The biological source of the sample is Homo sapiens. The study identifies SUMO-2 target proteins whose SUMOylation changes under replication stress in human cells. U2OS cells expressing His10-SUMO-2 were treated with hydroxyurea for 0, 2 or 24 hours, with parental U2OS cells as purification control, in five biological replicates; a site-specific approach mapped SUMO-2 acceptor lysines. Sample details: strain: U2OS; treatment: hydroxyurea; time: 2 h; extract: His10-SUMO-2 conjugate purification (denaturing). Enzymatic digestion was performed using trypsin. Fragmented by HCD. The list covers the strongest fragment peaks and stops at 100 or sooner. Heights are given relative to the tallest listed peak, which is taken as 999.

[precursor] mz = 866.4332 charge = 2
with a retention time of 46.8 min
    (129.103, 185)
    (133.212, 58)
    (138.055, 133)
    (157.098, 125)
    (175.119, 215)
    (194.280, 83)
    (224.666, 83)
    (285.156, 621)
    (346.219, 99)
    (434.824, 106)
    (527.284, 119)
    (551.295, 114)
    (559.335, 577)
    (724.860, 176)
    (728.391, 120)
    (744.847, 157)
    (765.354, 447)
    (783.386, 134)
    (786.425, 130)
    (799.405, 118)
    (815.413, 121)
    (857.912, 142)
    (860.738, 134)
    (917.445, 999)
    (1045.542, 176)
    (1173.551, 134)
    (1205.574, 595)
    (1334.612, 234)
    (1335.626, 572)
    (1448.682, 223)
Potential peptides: {"GVQLEC(cam)KGEGDVWVR": "99%"}
Mods: carbamidomethylation on C6 | Error: +6.3 ppm | Matched intensity: 58% | Protein: Mothers against decapentaplegic homolog 4 (SMAD4, Q13485) | Species: Homo sapiens | Neutral mass: 1730.852 Da
Matched peaks: 175.119 = y1, 559.335 = y4, 917.445 = y8, 1045.542 = y9, 1205.574 = y10, 1334.612 = y11, 157.098 = b2, 285.156 = b3, 527.284 = b5, 815.413 = b7, 129.103 = a2, 857.912 = precursor-NH3++